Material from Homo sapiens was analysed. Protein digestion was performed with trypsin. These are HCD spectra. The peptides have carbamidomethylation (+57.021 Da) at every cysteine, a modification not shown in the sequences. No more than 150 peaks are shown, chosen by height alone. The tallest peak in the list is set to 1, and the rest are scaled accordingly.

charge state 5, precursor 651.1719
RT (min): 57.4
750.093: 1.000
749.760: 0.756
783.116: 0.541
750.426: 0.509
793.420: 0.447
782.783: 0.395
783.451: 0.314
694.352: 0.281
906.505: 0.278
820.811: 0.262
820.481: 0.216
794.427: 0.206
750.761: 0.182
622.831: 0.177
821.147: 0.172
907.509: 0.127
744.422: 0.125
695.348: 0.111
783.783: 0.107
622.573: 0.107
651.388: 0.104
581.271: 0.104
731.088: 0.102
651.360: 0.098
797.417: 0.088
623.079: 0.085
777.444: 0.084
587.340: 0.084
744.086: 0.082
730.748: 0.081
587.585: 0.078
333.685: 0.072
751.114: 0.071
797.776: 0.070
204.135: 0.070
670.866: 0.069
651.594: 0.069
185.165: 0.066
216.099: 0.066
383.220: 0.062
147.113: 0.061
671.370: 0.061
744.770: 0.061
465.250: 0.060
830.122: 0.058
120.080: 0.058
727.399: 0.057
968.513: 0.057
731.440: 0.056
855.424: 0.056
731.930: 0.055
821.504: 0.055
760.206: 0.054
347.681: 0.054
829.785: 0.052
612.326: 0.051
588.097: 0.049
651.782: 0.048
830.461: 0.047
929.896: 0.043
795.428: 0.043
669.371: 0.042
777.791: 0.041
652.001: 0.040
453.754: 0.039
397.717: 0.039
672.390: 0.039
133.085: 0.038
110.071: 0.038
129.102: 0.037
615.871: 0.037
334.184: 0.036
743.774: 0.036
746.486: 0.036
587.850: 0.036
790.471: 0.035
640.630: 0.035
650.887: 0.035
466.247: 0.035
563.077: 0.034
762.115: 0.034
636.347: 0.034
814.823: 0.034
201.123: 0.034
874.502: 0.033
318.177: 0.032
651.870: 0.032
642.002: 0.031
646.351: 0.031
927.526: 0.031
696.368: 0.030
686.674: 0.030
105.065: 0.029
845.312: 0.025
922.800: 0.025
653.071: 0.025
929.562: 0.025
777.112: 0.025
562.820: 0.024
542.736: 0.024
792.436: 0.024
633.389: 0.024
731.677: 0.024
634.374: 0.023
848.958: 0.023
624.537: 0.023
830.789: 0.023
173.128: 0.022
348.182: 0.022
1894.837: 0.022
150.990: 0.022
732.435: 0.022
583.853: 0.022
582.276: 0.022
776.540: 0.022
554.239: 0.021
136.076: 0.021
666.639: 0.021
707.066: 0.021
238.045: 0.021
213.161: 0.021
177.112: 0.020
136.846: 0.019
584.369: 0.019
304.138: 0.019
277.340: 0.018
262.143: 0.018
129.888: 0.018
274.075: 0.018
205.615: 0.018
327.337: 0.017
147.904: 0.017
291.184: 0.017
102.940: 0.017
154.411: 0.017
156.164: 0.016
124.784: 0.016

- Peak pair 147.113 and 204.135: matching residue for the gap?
  They sit 57.022 apart, and that matches glycine (G) (residue mass 57.021).

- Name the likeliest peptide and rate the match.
  SQIHDIVLVGGSTRIPKIQKLLQDFFNGK
Estimated confidence: near certain

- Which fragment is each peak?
  147.113 is y1, 204.135 is y2, 318.177 is y3, 465.250 is y4, 612.326 is y5, 669.371 is y11++, 730.748 is y19+++, 749.760 is y20+++, 782.783 is y21+++, 820.481 is y22+++, 216.099 is b2, 466.247 is b4, 581.271 is b5, 694.352 is b6, 347.681 is b6++, 793.420 is b7, 906.505 is b8, 453.754 is b8++, 762.115 is b21+++, 129.102 is y1-H2O, 185.165 is internal-IV-CO, 213.161 is internal-IV, 110.071 is immonium H, 120.080 is immonium F, 348.182 is b6++ isotope, 582.276 is b5 isotope, 731.088 is y19+++ isotope, 750.093 is y20+++ isotope, 750.426 is y20+++ 2nd isotope, 750.761 is y20+++ 3rd isotope, 783.116 is y21+++ isotope, 783.451 is y21+++ 2nd isotope, 783.783 is y21+++ 3rd isotope, 794.427 is b7 isotope, 795.428 is b7 2nd isotope, 820.811 is y22+++ isotope, 821.147 is y22+++ 2nd isotope, 907.509 is b8 isotope

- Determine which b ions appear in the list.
  b2, b4, b5, b6, b7, b8 and b21.

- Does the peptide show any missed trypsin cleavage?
  3, after R14, K17 and K20.